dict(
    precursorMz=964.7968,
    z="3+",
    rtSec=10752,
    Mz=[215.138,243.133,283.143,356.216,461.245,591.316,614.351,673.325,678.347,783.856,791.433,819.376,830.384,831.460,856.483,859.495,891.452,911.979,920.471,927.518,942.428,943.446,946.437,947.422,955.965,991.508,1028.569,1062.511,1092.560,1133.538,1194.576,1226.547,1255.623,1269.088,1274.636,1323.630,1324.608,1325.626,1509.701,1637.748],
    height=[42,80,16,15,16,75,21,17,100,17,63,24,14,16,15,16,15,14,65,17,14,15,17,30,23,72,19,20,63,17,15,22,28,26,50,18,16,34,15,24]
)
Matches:
#1 LELSSQNVHWEGEGAYTAEISPSM[Oxidation]LK 99%
Calculated mass: 2891.3647 Da | Bond coverage: 13 of 25 | Neutral mass: 2891.369 Da | Residues whose order the peaks leave open: L1-E2, S4-W10, G12-E13, P22-K26
Matched peaks:
m/z 591.316: y5
m/z 678.347: y6
m/z 791.433: y7
m/z 920.471: y8
m/z 991.508: y9
m/z 1092.560: y10
m/z 1255.623: y11
m/z 1269.088: y23++
m/z 1325.626: y24++
m/z 243.133: b2
m/z 356.216: b3
m/z 1194.576: b10
m/z 1323.630: b11
m/z 1509.701: b13
m/z 783.856: b14++
m/z 1637.748: b15
m/z 819.376: b15++
m/z 614.351: y6-CH4SO
m/z 942.428: b17-H2O++
m/z 215.138: a2

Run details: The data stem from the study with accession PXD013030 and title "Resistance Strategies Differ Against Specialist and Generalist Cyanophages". Recorded for this sample: organism: Synechococcus; treatment: cyanophage infection. The sample was digested using trypsin. Instrument: Q Exactive; fragmentation: HCD.